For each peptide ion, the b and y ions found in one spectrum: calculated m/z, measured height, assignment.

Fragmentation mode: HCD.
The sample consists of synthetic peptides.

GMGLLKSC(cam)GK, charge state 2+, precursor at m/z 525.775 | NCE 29
147.1128	108	y1
189.0692	252	b2
204.1343	115	y2
246.0907	496	b3
290.1496	9	y5++
346.6916	84	y6++
359.1747	225	b4
364.1649	108	y3
403.2336	173	y7++
431.7444	999	y8++
451.1969	500	y4
472.2588	82	b5
497.2646	242	y9++
579.2919	655	y5
687.3858	38	b7
692.3760	925	y6
805.4600	122	y7
847.4164	46	b8
862.4815	831	y8
904.4379	44	b9

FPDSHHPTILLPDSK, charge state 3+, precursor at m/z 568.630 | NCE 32
147.1128	324	y1
234.1448	999	y2
245.1284	68	b2
349.1718	60	y3
360.1554	20	b3
361.1562	29	b6++
446.2245	911	y4
460.2065	96	b8++
492.2922	231	y9++
516.7485	139	b9++
559.3086	304	y5
560.8217	33	y10++
573.2905	212	b10++
584.2463	75	b5
629.8326	93	b11++
672.3926	267	y6
672.8671	112	y12++
721.3052	211	b6
730.3806	271	y13++
735.8724	21	b13++
778.9070	377	y14++
785.4767	205	y7
886.5244	106	y8
983.5771	358	y9
1120.6361	78	y10
1145.5739	62	b10
1258.6578	22	b11

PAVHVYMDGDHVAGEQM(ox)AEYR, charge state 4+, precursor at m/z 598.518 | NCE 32
169.0972	213	b2
175.1190	184	y1
252.6501	62	b5++
268.1656	95	b3
334.1818	120	b6++
338.1823	569	y2
343.1523	79	y5++
405.2245	371	b4
408.1819	191	b11+++
441.2047	60	b12+++
457.2155	47	b8++
464.8837	59	b13+++
467.2249	457	y3
483.8908	35	b14+++
504.2929	325	b5
526.9050	105	b15+++
538.2620	999	y4
543.2397	105	b10++
569.5912	55	b16+++
611.7691	433	b11++
618.6030	40	b17+++
642.2820	39	b18+++
661.3033	215	b12++
667.3562	81	b6
685.2963	233	b19+++
685.2974	233	y5
696.8219	162	b13++
708.6352	31	y18+++
725.3326	165	b14++
765.3370	71	y20+++
789.8539	438	b15++
797.3336	94	y14++
813.3560	56	y6
853.8832	248	b16++
862.8538	42	y15++
913.4236	95	b8
944.3854	57	y16++
999.4200	48	y8
1070.4572	72	y9
1085.4720	137	b10
1222.5310	34	b11

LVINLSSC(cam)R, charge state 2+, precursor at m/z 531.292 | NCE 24
175.1190	19	y1
213.1598	668	b2
326.2438	102	b3
335.1496	20	y2
368.6740	11	y6++
422.1816	143	y3
425.2160	391	y7++
440.2867	146	b4
474.7502	23	y8++
509.2137	603	y4
553.3708	94	b5
622.2977	295	y5
640.4028	14	b6
736.3406	669	y6
849.4247	999	y7
948.4931	61	y8